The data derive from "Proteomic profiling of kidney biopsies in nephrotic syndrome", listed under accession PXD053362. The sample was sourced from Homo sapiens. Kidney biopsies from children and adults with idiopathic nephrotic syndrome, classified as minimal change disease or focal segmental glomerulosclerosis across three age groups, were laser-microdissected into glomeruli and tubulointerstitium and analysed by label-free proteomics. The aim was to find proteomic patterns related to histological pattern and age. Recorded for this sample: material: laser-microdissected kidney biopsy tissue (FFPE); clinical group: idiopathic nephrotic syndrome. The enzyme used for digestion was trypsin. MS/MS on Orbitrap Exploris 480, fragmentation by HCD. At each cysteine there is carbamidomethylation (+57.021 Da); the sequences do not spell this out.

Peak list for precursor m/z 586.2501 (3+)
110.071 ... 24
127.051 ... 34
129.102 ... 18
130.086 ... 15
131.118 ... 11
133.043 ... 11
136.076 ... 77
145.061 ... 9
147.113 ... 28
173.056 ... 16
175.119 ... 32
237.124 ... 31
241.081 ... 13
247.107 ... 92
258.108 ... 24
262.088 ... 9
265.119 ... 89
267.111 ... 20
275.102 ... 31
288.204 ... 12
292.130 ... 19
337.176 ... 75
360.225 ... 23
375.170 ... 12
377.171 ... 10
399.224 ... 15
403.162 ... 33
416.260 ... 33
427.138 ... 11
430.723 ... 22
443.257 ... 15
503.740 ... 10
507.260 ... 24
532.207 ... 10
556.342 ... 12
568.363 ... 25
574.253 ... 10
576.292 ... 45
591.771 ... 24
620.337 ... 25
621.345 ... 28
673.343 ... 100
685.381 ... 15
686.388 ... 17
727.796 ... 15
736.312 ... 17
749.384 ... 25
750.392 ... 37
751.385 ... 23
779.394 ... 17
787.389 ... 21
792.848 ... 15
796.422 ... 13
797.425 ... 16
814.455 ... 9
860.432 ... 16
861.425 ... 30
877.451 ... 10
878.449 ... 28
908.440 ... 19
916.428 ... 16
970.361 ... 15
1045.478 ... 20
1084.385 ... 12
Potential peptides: {"GDLCEHEENPCQLR": "99%"}
Modifications: only the fixed ones | Calculated mass: 1755.7305 Da | Bonds covered: 11 of 13 | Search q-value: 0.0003 | Residues whose order the peaks leave open: G1-D2, C4-E5
Explained peaks: {"imm(H)": 110.071, "imm(C(cam))": 133.043, "a(2)": 145.061, "b(2)": 173.056, "y(1)": 175.119, "y(2)": 288.204, "y(5)++": 337.176, "internal LCE": 403.162, "y(3)": 416.260, "internal CEH": 427.138, "y(4)": 576.292, "y(9)++": 591.771, "y(5)": 673.343, "y(11)-NH3++": 727.796, "y(11)++": 736.312, "y(6)": 787.389, "y(12)++": 792.848, "y(7)": 916.428, "b(8)": 970.361, "y(8)": 1045.478, "b(9)": 1084.385}
Probably co-isolated: EYQELM[+15.9949]NVK, 2+, precursor 585.28. Ions: y(1) 147.113, y(3) 360.225, y(4) 507.260, y(6) 749.384, y(7) 877.451